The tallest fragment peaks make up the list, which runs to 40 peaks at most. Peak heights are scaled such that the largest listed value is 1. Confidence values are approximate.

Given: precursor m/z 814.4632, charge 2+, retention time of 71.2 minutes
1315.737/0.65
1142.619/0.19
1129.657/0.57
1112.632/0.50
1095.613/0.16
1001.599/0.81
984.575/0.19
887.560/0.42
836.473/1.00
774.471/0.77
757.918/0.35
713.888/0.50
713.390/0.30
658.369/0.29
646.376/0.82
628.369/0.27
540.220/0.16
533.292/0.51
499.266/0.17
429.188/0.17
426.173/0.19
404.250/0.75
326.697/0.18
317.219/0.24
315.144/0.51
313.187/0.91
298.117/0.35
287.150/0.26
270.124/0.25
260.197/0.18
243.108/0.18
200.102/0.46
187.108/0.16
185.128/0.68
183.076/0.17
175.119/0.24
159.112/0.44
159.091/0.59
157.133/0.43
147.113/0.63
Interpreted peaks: {"313.187": "b3", "646.376": "y6", "1001.599": "y9", "774.471": "y7", "404.250": "y4", "185.128": "b2", "1315.737": "y11", "147.113": "y1", "159.091": "immonium W", "1129.657": "y10", "533.292": "y5", "315.144": "internal-QW", "713.888": "y12-NH3 2+", "1112.632": "y10-NH3", "200.102": "internal-AQ", "157.133": "a2", "887.560": "y8", "757.918": "y13 2+", "713.390": "y12-H2O 2+", "658.369": "y11 2+", "628.369": "y6-H2O", "287.150": "internal-QW-CO", "317.219": "y3", "984.575": "y9-NH3", "260.197": "y2", "243.108": "internal-QN", "499.266": "b4", "429.188": "internal-WQN"}
Best candidate: IAQWQNLKLESGLK, probability 99%
PTMs: none; Matched intensity: 79%; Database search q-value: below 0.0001; Protein match: Alpha-2-macroglobulin (A2M, F6RI47); Position in protein: 175-188; Organism: Equus caballus; Precursor neutral mass: 1626.912 Da

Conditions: The sample originates from Equus caballus. enzyme=trypsin. Fragmentation = HCD.